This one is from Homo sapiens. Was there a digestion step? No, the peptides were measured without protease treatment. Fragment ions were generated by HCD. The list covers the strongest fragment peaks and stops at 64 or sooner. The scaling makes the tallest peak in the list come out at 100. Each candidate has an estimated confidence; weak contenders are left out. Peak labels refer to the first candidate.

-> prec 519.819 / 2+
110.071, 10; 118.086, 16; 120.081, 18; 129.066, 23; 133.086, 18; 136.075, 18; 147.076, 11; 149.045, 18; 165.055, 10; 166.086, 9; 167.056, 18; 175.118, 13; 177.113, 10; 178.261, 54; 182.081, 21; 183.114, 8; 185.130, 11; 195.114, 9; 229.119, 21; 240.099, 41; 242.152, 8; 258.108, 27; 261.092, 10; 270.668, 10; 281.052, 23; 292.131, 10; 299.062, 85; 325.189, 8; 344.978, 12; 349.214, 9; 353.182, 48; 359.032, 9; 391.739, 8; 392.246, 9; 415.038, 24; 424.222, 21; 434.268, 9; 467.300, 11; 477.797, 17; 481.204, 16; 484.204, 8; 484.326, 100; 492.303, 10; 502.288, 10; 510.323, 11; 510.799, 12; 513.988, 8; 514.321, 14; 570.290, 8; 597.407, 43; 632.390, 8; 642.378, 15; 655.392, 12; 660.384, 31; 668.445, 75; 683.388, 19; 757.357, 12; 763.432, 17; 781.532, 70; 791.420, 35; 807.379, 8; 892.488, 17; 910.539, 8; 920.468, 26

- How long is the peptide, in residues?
  It has 9 residues.

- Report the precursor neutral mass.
  1037.623 Da, found by subtracting 1.00728 from the m/z and multiplying the difference by 2.

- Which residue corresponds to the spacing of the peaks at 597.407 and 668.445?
  The spacing of 71.038 matches alanine (A), whose residue mass is 71.037.

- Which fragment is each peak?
  y1 175.12, y4 484.33, y5 597.41, y6 668.45, y7 781.53, b2 258.11, y4-NH3 467.30, b2-H2O 240.10, b3-H2O 353.18, b4-H2O 424.22

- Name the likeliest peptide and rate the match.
  EQLALPVLR
Estimated confidence: high, 99%

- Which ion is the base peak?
  What appears at m/z 484.326 is y4, namely the last 4 residues (PVLR), charge 1+.

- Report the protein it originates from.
  Cancer-related nucleoside-triphosphatase (NTPCR, Q9BSD7), residues 89 to 97.

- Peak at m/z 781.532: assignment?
  The ion y7 gives the peak at m/z 781.532; it corresponds to the last 7 residues (LALPVLR), charge 1+.